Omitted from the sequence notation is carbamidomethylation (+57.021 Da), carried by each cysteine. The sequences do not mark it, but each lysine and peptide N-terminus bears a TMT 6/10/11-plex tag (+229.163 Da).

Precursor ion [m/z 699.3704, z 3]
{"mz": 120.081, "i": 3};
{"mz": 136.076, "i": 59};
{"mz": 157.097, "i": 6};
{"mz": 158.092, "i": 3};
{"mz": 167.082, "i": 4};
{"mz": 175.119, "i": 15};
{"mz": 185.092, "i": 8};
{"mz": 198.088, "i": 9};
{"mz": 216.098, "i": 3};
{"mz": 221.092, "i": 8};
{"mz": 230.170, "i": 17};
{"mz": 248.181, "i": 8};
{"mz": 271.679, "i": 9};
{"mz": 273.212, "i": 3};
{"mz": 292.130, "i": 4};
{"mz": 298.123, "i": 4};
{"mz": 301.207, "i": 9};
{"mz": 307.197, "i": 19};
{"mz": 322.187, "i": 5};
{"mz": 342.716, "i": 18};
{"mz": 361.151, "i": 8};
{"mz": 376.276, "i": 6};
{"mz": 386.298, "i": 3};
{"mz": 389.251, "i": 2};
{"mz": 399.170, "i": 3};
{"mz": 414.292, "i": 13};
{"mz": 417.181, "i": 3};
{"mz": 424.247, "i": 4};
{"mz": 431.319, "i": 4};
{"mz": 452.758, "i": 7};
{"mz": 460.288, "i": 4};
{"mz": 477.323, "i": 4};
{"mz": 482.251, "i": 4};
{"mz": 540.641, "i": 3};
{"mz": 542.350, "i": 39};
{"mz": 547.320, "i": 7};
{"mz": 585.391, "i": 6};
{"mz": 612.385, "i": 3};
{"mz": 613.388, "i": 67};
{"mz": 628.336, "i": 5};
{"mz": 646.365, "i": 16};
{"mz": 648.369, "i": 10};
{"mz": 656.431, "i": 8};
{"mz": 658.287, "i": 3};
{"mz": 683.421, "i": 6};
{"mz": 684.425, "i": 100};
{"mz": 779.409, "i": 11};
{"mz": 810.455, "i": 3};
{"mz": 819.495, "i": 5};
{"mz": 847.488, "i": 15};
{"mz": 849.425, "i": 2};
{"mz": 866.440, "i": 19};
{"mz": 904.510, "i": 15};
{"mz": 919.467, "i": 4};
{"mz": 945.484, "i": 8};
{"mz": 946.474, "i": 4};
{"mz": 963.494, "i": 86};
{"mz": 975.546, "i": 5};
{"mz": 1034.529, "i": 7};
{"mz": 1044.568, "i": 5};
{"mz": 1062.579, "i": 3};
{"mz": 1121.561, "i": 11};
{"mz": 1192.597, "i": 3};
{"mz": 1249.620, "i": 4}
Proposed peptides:
  ALQAAYGASAPSMTSATLR (confidence 99%)
Modifications: only the fixed ones | Monoisotopic mass: 2095.0935 Da | Precursor error: -2.0 ppm | Explained intensity: 81% | Backbone bonds with an ion: 17 of 18 | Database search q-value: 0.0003 | Organism: Homo sapiens
Assigned peaks: 136.076 immonium Y, 157.097 int(PS-CO), 158.092 y1-NH3, 167.082 int(PS-H2O), 175.119 y1, 185.092 int(PS), 198.088 int(GAS-H2O), 216.098 int(GAS), 221.092 int(YG), 230.170 intact tag, 273.212 a1, 292.130 int(AYG), 301.207 b1, 386.298 a2, 389.251 y3, 414.292 b2, 417.181 int(PSMT), 460.288 y4, 482.251 y9^2, 542.350 b3, 547.320 y5, 585.391 a4, 613.388 b4, 648.369 y6, 656.431 a5, 684.425 b5, 779.409 y7, 819.495 a6, 847.488 b6, 866.440 y8, 904.510 b7, 945.484 y9-H2O, 946.474 y9-NH3, 963.494 y9, 975.546 b8, 1034.529 y10, 1044.568 b9-H2O, 1062.579 b9, 1121.561 y11, 1192.597 y12, 1249.620 y13

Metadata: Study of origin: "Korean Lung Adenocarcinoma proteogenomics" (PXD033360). Species: Homo sapiens. The sample: material: lung tissue; clinical group: never-smoker lung adenocarcinoma without EGFR or ALK alteration; extract: tryptic peptides, high-pH reversed-phase fraction, global proteome; fraction: 8. Protease used: trypsin. Peptides were fragmented with HCD and the spectra were recorded on Q Exactive.